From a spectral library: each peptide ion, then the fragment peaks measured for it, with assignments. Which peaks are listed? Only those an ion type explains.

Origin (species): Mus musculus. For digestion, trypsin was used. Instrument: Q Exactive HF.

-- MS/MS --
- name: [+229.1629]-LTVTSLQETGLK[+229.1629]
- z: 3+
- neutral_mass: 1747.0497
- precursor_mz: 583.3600
mz | height | annotation
:-: | :-: | :-:
101.072 | 21 | imm. Q
102.056 | 7 | imm. E
173.129 | 15 | TV-CO internal
201.124 | 7 | TV internal
230.171 | 71 | intact tag
240.098 | 7 | QE-H2O internal
242.150 | 5 | LQ internal
258.109 | 9 | QE internal
315.260 | 14 | a1
343.255 | 30 | b1
376.276 | 100 | y1
416.309 | 5 | a2
426.292 | 10 | b2-H2O
444.303 | 66 | b2
489.361 | 34 | y2
515.377 | 13 | a3
525.361 | 9 | b3-H2O
543.372 | 51 | b3
546.383 | 69 | y3
616.426 | 5 | a4
626.409 | 32 | b4-H2O
644.419 | 51 | b4
647.431 | 40 | y4
703.457 | 15 | a5
713.441 | 83 | b5-H2O
731.452 | 84 | b5
758.462 | 9 | y5-H2O
776.474 | 20 | y5
816.541 | 10 | a6
826.526 | 13 | b6-H2O
844.537 | 16 | b6
887.506 | 8 | y6-NH3
972.594 | 7 | b7
Probability correct: 99%

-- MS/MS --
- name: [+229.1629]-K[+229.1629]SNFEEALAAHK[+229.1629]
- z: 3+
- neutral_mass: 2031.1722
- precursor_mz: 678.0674
mz | height | annotation
:-: | :-: | :-:
102.055 | 3 | imm. E
110.072 | 36 | imm. H
120.081 | 3 | imm. F
181.108 | 3 | AH-CO internal
209.104 | 8 | AH internal
230.171 | 86 | intact tag
257.171 | 26 | y2²⁺
292.690 | 3 | y3²⁺
328.209 | 6 | y4²⁺
376.276 | 68 | y1
394.756 | 13 | b3²⁺
468.290 | 3 | b4²⁺
468.793 | 3 | b4²⁺ iso1
513.336 | 43 | y2
532.812 | 47 | b5²⁺
584.375 | 32 | y3
587.429 | 8 | b1
588.329 | 3 | b6-H2O²⁺
597.333 | 100 | b6²⁺
624.340 | 3 | b7-NH3²⁺
632.852 | 66 | b7²⁺
655.408 | 32 | y4
689.395 | 17 | b8²⁺
724.911 | 9 | b9²⁺
768.493 | 9 | y5
788.503 | 8 | b3
839.529 | 9 | y6
1064.619 | 7 | b5
1193.658 | 15 | b6
1236.697 | 2 | a7
1264.698 | 11 | b7
1377.772 | 5 | b8
1448.820 | 6 | b9
Probability correct: 99%

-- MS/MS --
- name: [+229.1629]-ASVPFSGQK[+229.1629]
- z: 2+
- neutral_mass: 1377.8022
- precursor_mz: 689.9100
mz | height | annotation
:-: | :-: | :-:
120.081 | 4 | imm. F
217.134 | 4 | PF-CO internal
230.171 | 100 | intact tag
245.128 | 3 | PF internal
273.213 | 11 | a1
301.208 | 19 | b1
360.245 | 12 | a2
370.229 | 6 | b2-H2O
376.277 | 24 | y1
388.240 | 55 | b2
459.314 | 22 | a3
469.298 | 6 | b3-H2O
487.309 | 26 | b3
504.336 | 6 | y2
561.357 | 9 | y3
648.389 | 13 | y4
731.430 | 3 | b5
795.455 | 5 | y5
818.461 | 2 | b6
875.484 | 3 | b7
892.511 | 36 | y6
991.581 | 2 | y7
1078.609 | 3 | y8
Probability correct: 99%

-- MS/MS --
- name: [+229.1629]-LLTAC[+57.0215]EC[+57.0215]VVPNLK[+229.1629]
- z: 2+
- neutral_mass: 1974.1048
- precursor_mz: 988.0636
mz | height | annotation
:-: | :-: | :-:
133.043 | 6 | imm. C(cam)
212.103 | 8 | PN internal
230.171 | 100 | intact tag
290.081 | 5 | C[+57.0215]E internal
315.260 | 26 | a1
325.187 | 3 | PNL internal
343.255 | 44 | b1
361.118 | 2 | AC[+57.0215]E internal
376.276 | 32 | y1
428.344 | 5 | a2
450.112 | 6 | C[+57.0215]EC[+57.0215] internal
456.339 | 31 | b2
462.167 | 2 | TAC[+57.0215]E internal
489.361 | 14 | y2
529.393 | 4 | a3
539.377 | 4 | b3-H2O
549.180 | 2 | C[+57.0215]EC[+57.0215]V internal
557.387 | 23 | b3
586.373 | 2 | y3-NH3
600.430 | 3 | a4
603.405 | 6 | y3
610.414 | 4 | b4-H2O
628.425 | 13 | b4
683.432 | 3 | y4-NH3
700.457 | 75 | y4
760.461 | 5 | a5
788.455 | 10 | b5
799.526 | 9 | y5
889.507 | 4 | a6
917.499 | 13 | b6
1049.534 | 11 | a7
1077.530 | 23 | b7
1148.604 | 5 | a8
1176.599 | 10 | b8
1275.665 | 6 | b9
Probability correct: 99%

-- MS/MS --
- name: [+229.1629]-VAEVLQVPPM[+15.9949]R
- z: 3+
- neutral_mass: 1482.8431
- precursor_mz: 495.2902
mz | height | annotation
:-: | :-: | :-:
101.072 | 11 | imm. Q
102.056 | 2 | imm. E
175.119 | 11 | y1
226.635 | 6 | y4-CH4SO²⁺
230.171 | 49 | intact tag
258.634 | 9 | y4²⁺
301.244 | 7 | a1
329.239 | 16 | b1
355.209 | 14 | y3-CH4SO
400.276 | 18 | b2
419.208 | 8 | y3
452.262 | 70 | y4-CH4SO
501.324 | 15 | a3
516.261 | 23 | y4
529.319 | 100 | b3
551.331 | 17 | y5-CH4SO
600.393 | 14 | a4
615.329 | 3 | y5
628.388 | 72 | b4
679.391 | 11 | y6-CH4SO
713.479 | 3 | a5
741.473 | 20 | b5
869.530 | 7 | b6
Probability correct: 99%